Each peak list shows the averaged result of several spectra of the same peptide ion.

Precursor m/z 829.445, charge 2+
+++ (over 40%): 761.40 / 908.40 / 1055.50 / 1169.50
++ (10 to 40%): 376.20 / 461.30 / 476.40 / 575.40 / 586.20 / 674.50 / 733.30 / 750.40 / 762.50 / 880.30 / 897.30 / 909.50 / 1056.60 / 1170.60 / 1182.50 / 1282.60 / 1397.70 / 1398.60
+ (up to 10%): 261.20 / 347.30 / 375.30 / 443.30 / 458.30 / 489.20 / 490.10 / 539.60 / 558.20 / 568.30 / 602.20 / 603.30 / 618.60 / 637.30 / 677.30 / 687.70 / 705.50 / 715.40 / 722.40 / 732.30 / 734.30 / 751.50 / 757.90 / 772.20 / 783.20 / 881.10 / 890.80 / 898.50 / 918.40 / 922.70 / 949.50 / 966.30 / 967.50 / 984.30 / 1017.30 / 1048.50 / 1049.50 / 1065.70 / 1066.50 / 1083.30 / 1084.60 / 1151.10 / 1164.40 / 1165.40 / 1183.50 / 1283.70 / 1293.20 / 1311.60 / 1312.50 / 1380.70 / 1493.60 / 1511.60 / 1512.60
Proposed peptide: LFDINFFSVVETVK
Estimated confidence: 0.99
Not ruled out: n/a
Molecular formula: C80H120N16O22 | Bond coverage: 11 of 13 | Protein: Uncharacterized oxidoreductase C30D10.05c (SPBC30D10.05c, O14351)
Matched peaks: y3 (347.30), y4 (476.40), y5 (575.40), y6 (674.50), y7 (761.40), y8 (908.40), y9 (1055.50), y10 (1169.50), y11 (1282.60), y12 (1397.70), b2 (261.20), b3 (376.20), b4 (489.20), b5 (603.30), b6 (750.40), b7 (897.30), b8 (984.30), b9 (1083.30), b10 (1182.50), b11 (1311.60), b13 (1511.60), y4-H2O (458.30), y5-NH3 (558.20), y12-NH3 (1380.70), b5-NH3 (586.20), b6-H2O (732.30), b6-NH3 (733.30), b7-NH3 (880.30), b8-H2O (966.30), b9-NH3 (1066.50), b10-H2O (1164.40), b13-H2O (1493.60), a4 (461.30), a6 (722.40), b6-NH3 isotope (734.30), b6 isotope (751.50), y7 isotope (762.50), y8 isotope (909.50), y9 isotope (1056.60), y10 isotope (1170.60), b10 isotope (1183.50), y11 isotope (1283.70), b11 isotope (1312.50), y12 isotope (1398.60), b13 isotope (1512.60)

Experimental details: Species sampled: Schizosaccharomyces pombe. Fragmentation = CID. Expect fragment mass errors of up to 0.5 m/z.